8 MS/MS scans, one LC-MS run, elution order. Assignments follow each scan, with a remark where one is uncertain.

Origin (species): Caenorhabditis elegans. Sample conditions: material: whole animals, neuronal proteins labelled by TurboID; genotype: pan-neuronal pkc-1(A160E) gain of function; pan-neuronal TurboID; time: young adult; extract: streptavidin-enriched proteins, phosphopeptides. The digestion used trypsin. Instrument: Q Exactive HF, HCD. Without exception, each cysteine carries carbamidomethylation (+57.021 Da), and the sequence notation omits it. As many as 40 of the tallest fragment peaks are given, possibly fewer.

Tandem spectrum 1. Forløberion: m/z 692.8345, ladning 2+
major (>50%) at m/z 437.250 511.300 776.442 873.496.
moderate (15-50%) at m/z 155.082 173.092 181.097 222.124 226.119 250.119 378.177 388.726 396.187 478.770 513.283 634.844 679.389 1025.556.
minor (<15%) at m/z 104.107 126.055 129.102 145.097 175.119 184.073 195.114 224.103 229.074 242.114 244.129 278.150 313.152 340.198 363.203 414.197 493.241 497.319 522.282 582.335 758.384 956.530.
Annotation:
- y9, 873.50
- y8, 776.44
- y9++, 437.25
- y5, 511.30
- b3-H2O, 226.12
- y7, 679.39
- y8++, 388.73
- y10-H3PO4++, 478.77
- b2-H2O, 155.08
- b2, 173.09
- y10-H3PO4, 956.53
- y1, 175.12
- a2, 145.10
- internal-PPPA, 363.20
- internal-PP, 195.11
- b3, 244.13
- y7++, 340.20
- b4-H2O, 313.15
- b5-H3PO4, 414.20
- y6, 582.34
- y11-H3PO4++, 522.28
Proposed sequence: ATAST[Phospho]PPPAPPAAR
Confidence: very strong, 98%
Mods: phosphorylation on T5
Formula: C57H94N17O21P
Error: -0.2 ppm
Bonds covered: 8 of 13
Protein: Histone-lysine N-methyltransferase, H3 lysine-79 specific (dot-1.1, Q6AW06)
Protein positions: 542-555
Residues the ladder does not order: A1-T2, S4-T5, P10-A13

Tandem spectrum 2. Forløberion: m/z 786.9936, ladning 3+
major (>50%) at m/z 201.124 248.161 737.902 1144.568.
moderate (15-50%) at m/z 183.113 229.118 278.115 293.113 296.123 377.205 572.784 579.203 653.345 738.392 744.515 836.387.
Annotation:
- a2, 201.12
- y2, 248.16
- y9, 1144.57
- y9++, 572.78
- internal-YE, 293.11
- y3, 377.21
- b2, 229.12
- y14++, 836.39
- y5, 653.35
Proposed sequence: EVYES[Phospho]PEGDEPEQHYIETK
Confidence: strong, 85%
Could also be: EVY[Phospho]ESPEGDEPEQHYIETK - very weak, 5%
Localization is not certain.
Mods: phosphorylation on S5
Formula: C99H144N23O42P
Error: +0.5 ppm
Bonds covered: 6 of 18
Protein: AO13 ankyrin (unc-44, Q17343)
Protein positions: 4603-4621
Residues the ladder does not order: E1-V2, Y3-S5, P6-E10, P11-H14, Y15-I16, T18-K19

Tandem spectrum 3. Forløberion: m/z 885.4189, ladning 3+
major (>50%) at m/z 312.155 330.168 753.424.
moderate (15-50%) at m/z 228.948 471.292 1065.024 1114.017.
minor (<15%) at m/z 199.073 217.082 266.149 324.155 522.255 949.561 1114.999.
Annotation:
- y7, 753.42
- b3-H2O, 312.16
- b3, 330.17
- y4, 471.29
- b2, 217.08
- b2-H2O, 199.07
- y9, 949.56
- internal-PPE, 324.16
- internal-PPEPT, 522.26
Proposed sequence: ESIVPPEPTPSM[Oxidation]QES[Phospho]PVPNAPQVK
Confidence: weak, 40%
Could also be: ESIVPPEPT[Phospho]PSM[Oxidation]QESPVPNAPQVK - very weak, 15%; ESIVPPEPTPS[Phospho]M[Oxidation]QESPVPNAPQVK - very weak, 5%; something unlisted - weak, 40%
Localization is not certain.

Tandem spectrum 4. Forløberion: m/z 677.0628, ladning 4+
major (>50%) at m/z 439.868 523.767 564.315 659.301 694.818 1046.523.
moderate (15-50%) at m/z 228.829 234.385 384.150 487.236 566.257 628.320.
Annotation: none made
Proposed sequence: not identified

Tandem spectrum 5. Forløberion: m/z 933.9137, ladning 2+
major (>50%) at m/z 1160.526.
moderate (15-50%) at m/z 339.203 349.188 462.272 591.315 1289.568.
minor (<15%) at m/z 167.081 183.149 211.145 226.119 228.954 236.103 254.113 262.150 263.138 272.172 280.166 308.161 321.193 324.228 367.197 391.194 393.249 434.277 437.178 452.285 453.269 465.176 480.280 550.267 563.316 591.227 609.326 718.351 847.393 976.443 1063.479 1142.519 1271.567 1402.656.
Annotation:
- y10, 1160.53
- y11, 1289.57
- y12, 1402.66
- y6, 718.35
- b4-H3PO4, 367.20
- b4, 465.18
- a4, 437.18
- internal-PLLE, 453.27
- b3-H3PO4, 254.11
- internal-PL, 211.15
- y2, 262.15
- internal-PL-CO, 183.15
- y7, 847.39
- b6-H3PO4, 609.33
- y11-H2O, 1271.57
- internal-PLL, 324.23
- b5-H3PO4, 480.28
- y9, 1063.48
- y10-H2O, 1142.52
- y3, 391.19
- y8, 976.44
Proposed sequence: SS[Phospho]PLLEPSEEPVMESR
Confidence: strong, 85%
Could also be: S[Phospho]SPLLEPSEEPVMESR - very weak, 15%
Localization is not certain.
Mods: phosphorylation on S2
Formula: C75H124N19O32PS
Error: +0.6 ppm
Bonds covered: 9 of 15
Protein: Protein clarinet (cla-1, W6RTA4)
Protein positions: 1782-1797
Residues the ladder does not order: S1-L4, P11-M13, S15-R16

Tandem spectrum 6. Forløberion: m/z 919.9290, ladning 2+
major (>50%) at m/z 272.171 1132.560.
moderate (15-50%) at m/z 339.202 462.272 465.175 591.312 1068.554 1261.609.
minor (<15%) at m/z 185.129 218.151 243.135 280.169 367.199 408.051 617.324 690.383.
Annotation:
- y10, 1132.56
- y10-CH4SO, 1068.55
- y11, 1261.61
- b4, 465.18
- b4-H3PO4, 367.20
- internal-LE, 243.14
- y6, 690.38
Proposed sequence: SS[Phospho]PLLEPSEEPVM[Oxidation]LSK
Confidence: moderate, 65%
Could also be: S[Phospho]SPLLEPSEEPVM[Oxidation]LSK - very weak, 25%
Localization is not certain.
Protein: Protein clarinet (cla-1, W6RTA4)
Protein positions: 3324-3339

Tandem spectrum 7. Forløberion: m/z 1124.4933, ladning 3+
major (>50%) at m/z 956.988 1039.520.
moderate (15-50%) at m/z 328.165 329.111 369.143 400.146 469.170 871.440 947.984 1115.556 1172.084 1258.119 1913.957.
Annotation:
- y18++, 956.99
- y10, 1039.52
- b5-H3PO4, 400.15
- y8, 871.44
- y21++, 1115.56
- y24++, 1258.12
- b4-H3PO4, 329.11
- y22++, 1172.08
- y18-H2O++, 947.98
- y3, 328.17
Proposed sequence: SGS[Phospho]DASSNAGDISTEPPHQDVVTPAPAFVEHTA
Confidence: weak, 45%
Could also be: S[Phospho]GSDASSNAGDISTEPPHQDVVTPAPAFVEHTA - very weak, 30%; SGSDASS[Phospho]NAGDISTEPPHQDVVTPAPAFVEHTA - very weak, 10%; SGSDAS[Phospho]SNAGDISTEPPHQDVVTPAPAFVEHTA - very weak, 5%
Localization is not certain.
Protein: Cytosolic purine 5'-nucleotidase (ntfc-1, Q95X21)
Protein positions: 527-559

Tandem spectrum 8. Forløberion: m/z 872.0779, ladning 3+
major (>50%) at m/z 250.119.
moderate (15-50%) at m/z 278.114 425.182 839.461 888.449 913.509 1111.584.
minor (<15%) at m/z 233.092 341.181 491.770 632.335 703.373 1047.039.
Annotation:
- a2, 250.12
- b3, 425.18
- y8, 913.51
- y16-H3PO4++, 839.46
- b2, 278.11
- y16++, 888.45
- y6, 703.37
- y9-H3PO4++, 491.77
- y5, 632.34
- internal-APTA, 341.18
Proposed sequence: NYFNDNAPTAALLES[Phospho]PIAEEARK
Confidence: strong, 90%
Mods: phosphorylation on S15
Formula: C111H173N30O41P
Error: +0.3 ppm
Bonds covered: 6 of 22
Protein: Reticulon-like protein (ret-1, G5EDI2)
Protein positions: 2817-2839
Residues the ladder does not order: N1-Y2, N4-A7, P8-S15, P16-I17, E19-K23